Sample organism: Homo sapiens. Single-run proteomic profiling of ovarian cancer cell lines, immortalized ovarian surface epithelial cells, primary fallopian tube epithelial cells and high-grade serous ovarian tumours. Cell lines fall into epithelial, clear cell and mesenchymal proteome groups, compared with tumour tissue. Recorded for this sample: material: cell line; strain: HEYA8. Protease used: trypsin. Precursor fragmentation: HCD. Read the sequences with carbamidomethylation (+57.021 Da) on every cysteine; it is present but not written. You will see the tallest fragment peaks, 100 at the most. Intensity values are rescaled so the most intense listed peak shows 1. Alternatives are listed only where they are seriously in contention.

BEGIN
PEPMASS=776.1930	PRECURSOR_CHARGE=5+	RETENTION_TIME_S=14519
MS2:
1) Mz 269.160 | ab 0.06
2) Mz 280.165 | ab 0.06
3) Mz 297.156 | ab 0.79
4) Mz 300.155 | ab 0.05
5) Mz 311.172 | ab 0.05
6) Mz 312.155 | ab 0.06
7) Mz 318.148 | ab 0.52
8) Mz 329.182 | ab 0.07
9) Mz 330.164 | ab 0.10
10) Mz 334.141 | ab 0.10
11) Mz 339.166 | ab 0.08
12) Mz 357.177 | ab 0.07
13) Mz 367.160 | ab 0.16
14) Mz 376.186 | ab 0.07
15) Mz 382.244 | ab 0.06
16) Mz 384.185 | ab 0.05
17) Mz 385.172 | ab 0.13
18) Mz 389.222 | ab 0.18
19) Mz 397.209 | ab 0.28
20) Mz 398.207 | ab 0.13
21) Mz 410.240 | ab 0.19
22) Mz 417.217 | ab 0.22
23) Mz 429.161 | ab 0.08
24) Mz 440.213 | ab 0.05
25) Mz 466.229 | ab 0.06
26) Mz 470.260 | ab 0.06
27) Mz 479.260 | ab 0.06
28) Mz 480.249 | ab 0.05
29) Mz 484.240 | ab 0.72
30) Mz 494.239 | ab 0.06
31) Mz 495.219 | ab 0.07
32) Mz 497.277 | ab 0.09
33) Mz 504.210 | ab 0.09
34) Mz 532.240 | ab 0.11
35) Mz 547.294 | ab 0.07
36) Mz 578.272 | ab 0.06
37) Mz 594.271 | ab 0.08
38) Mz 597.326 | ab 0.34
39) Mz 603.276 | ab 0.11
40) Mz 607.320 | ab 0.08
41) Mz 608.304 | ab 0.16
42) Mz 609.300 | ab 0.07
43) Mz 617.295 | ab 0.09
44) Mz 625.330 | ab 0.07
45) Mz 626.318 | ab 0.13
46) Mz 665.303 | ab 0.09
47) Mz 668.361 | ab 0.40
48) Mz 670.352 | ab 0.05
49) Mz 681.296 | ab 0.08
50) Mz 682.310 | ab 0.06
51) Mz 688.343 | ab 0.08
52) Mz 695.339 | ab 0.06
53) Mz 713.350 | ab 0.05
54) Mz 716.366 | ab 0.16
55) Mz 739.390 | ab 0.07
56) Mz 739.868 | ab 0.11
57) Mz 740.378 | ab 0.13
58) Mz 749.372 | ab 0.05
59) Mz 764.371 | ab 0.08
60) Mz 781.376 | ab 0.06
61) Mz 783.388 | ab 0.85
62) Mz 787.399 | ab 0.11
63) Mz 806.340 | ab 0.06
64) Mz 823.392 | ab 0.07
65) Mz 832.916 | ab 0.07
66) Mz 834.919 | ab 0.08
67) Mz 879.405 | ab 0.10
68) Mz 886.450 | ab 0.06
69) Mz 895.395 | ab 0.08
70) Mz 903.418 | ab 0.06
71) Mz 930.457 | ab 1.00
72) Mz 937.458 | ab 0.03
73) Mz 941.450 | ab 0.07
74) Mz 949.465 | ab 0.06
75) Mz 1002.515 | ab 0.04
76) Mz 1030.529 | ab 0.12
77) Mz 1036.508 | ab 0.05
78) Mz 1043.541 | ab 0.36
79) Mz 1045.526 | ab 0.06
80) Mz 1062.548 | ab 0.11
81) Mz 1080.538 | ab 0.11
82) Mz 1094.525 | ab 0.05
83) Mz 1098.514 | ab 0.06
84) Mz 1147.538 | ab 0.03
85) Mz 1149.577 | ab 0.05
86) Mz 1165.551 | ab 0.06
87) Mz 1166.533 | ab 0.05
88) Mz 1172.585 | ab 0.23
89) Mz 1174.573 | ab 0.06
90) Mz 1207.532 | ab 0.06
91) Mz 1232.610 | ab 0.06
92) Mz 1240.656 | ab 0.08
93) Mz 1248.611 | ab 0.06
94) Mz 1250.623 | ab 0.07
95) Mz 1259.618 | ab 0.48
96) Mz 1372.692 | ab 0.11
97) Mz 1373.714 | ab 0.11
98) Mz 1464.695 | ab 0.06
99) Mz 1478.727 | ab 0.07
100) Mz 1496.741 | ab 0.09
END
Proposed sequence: VM[Oxidation]AVDALASSHPLSTPASEINTPAQISELFDAISYSK
Match confidence: 99%
Modifications: oxidation on M2
Molecular formula: C170H270N42O59S
Calculated monoisotopic mass: 3875.9139 Da
Cleavages seen: 20 of 36
Protein's organism: Homo sapiens
Peak assignments: 397.209 = y3+, 484.240 = y4+, 597.326 = y5+, 668.361 = y6+, 783.388 = y7+, 930.457 = y8+, 1043.541 = y9+, 1172.585 = y10+, 1259.618 = y11+, 1372.692 = y12+, 834.919 = y15++, 318.148 = b3+, 417.217 = b4+, 532.240 = b5+, 603.276 = b6+, 716.366 = b7+, 787.399 = b8+, 1098.514 = b11+, 1496.741 = b15+, 832.916 = b17++, 466.229 = y4-H2O+, 1232.610 = y23-H2O++, 1478.727 = b15-H2O+, 739.868 = b15-H2O++, 1045.526 = b21-H2O++, 389.222 = a4+, 297.156 = internal PAQ, 300.155 = internal DAL, 311.172 = internal INT-H2O, 312.155 = internal SEI-H2O, 329.182 = internal INT, 330.164 = internal SEI, 334.141 = internal FDA, 339.166 = internal EIN-H2O, 357.177 = internal EIN, 376.186 = internal LFD, 384.185 = internal NTPA, 385.172 = internal PASE, 410.240 = internal PAQI, 626.318 = internal PAQISE